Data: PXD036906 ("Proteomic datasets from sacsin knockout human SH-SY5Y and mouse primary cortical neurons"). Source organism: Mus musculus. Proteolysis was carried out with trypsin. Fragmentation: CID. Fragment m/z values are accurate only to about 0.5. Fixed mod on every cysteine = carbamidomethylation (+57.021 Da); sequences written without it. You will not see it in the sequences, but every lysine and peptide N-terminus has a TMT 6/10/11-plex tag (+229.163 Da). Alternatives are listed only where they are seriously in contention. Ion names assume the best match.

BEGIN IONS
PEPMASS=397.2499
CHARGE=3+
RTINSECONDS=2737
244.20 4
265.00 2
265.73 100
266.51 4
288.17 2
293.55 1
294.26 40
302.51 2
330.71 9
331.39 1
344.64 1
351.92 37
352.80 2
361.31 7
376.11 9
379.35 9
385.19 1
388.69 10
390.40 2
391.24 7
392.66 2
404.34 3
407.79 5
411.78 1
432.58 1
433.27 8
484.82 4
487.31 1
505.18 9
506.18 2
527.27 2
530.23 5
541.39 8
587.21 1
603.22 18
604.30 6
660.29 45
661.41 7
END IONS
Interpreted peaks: y3^2 (265.73); y4^2 (294.26); b4^2 (330.71); y1 (376.11); b5^2 (379.35); b6^2 (407.79); y2 (433.27); y3 (530.23); b3 (603.22); b3 M+1 (604.30); b4 (660.29); b4 M+1 (661.41)
ID: LPYGPGK [0.99]
PTMs: only the fixed ones
Molecular formula: C51[13C]8H94N10[15N]2O13
Calculated monoisotopic mass: 1188.7272 Da
Precursor mass error: +0.5 ppm
Cleavages seen: 4 of 6
From protein: Secretogranin-2 (Scg2, Q03517)
Position in protein: 468-474
Taxon: Mus musculus
Precursor neutral mass: 1188.728 Da